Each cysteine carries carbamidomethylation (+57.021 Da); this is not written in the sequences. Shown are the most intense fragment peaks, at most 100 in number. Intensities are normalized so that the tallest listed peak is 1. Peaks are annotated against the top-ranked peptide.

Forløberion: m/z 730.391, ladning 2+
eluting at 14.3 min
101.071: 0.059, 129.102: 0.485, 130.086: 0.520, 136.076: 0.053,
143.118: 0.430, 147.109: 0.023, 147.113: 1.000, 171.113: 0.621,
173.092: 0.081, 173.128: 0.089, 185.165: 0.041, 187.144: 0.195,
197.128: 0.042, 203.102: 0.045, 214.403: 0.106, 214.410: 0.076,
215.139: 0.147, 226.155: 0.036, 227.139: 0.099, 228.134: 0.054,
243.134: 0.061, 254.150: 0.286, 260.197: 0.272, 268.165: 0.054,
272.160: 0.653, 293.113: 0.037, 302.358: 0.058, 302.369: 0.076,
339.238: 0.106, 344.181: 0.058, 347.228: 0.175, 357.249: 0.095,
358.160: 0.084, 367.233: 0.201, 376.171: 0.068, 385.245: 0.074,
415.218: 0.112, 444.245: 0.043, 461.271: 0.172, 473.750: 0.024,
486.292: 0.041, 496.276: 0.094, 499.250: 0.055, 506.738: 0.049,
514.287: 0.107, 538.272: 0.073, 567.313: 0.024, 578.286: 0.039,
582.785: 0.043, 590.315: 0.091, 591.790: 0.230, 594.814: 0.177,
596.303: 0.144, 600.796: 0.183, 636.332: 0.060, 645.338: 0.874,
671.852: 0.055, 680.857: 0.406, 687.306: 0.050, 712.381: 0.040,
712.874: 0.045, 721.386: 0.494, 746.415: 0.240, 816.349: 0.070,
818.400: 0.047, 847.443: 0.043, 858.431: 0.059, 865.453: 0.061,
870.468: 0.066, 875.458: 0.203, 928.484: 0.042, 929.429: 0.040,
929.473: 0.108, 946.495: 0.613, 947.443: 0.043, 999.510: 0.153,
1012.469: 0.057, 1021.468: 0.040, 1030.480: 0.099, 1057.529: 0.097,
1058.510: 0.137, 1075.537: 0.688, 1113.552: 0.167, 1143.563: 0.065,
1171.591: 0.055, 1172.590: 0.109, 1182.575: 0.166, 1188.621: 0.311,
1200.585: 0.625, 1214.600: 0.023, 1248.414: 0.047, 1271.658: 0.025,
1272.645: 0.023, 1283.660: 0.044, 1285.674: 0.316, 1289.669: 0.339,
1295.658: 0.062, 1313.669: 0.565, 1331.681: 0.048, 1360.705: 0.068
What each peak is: y1-H2O (129.102) | y1-NH3 (130.086) | a2 (143.118) | y1 (147.113) | b2 (171.113) | int. AT (173.092) | int. TL-CO (187.144) | int. TL-H2O (197.128) | int. TL (215.139) | int. LE (243.134) | b3-H2O (254.150) | y2 (260.197) | b3 (272.160) | int. TLE (344.181) | y3 (347.228) | a4 (357.249) | b4-H2O (367.233) | b4 (385.245) | int. ATLE (415.218) | y4-NH3 (444.245) | y4 (461.271) | y8++ (473.750) | a5 (486.292) | b5-H2O (496.276) | b5 (514.287) | y9++ (538.272) | b6-H2O (567.313) | y5 (590.315) | b11-H2O++ (591.790) | y10++ (594.814) | b11++ (600.796) | y11-H2O++ (636.332) | y11++ (645.338) | y12-H2O++ (671.852) | y12++ (680.857) | p-H2O++ (721.386) | y6 (746.415) | y7-NH3 (858.431) | b8 (870.468) | y7 (875.458) | y8-H2O (928.484) | y8-NH3 (929.473) | y8 (946.495) | b9 (999.510) | y9-H2O (1057.529) | y9-NH3 (1058.510) | y9 (1075.537) | b10 (1113.552) | y10-NH3 (1171.591) | a11 (1172.590) | b11-H2O (1182.575) | y10 (1188.621) | b11 (1200.585) | y11-H2O (1271.658) | y11-NH3 (1272.645) | a12 (1285.674) | y11 (1289.669) | b12-H2O (1295.658) | b12 (1313.669) | y12 (1360.705)
Ranked matches:
#1 VATLEAERENSIK [near certain]
Chemical formula: C61H106N18O23 | Order taken from the database: none

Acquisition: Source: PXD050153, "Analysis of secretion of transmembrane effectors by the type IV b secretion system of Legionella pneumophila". Organism of origin: Legionella pneumophila. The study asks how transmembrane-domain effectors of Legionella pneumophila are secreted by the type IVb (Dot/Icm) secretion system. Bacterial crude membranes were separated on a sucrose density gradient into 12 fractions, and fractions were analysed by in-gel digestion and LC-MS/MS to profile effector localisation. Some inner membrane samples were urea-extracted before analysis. The protein sample was treated with trypsin for digestion. Acquisition: HCD on Q Exactive.